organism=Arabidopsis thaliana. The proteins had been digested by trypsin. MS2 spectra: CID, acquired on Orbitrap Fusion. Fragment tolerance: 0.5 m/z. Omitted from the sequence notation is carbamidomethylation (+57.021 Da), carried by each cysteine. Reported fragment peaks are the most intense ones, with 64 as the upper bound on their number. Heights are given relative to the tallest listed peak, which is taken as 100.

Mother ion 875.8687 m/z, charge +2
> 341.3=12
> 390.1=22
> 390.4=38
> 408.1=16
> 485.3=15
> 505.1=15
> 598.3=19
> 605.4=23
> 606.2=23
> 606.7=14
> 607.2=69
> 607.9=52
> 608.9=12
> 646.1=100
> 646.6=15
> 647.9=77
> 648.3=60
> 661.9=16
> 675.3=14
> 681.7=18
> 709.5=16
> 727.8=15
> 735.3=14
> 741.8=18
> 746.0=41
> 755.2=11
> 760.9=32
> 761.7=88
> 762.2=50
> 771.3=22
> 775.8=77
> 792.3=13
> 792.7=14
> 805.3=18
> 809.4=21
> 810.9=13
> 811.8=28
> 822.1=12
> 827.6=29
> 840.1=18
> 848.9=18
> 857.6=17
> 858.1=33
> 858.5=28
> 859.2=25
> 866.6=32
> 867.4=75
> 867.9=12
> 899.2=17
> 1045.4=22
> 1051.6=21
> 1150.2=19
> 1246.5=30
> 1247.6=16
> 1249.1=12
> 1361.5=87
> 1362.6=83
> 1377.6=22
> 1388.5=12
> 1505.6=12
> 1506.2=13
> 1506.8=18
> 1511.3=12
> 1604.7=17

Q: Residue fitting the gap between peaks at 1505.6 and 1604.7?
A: The distance between the peaks is 99.1, which fits the residue mass of valine (V), 99.1.

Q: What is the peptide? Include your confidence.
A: SNSGDNNNRDGDDGSVK
Assignment confidence: secure

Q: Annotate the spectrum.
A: [(390.4, "y(4)"), (505.1, "y(5)"), (646.1, "y(12)(2+)"), (775.8, "y(15)(2+)"), (792.3, "y(8)"), (866.6, "precursor-H2O(2+)"), (1045.4, "y(10)-NH3"), (1246.5, "b(12)"), (1247.6, "b(12) 13C"), (1361.5, "b(13)"), (1362.6, "b(13) 13C"), (1388.5, "y(13)-NH3"), (1505.6, "b(15)"), (1604.7, "b(16)")]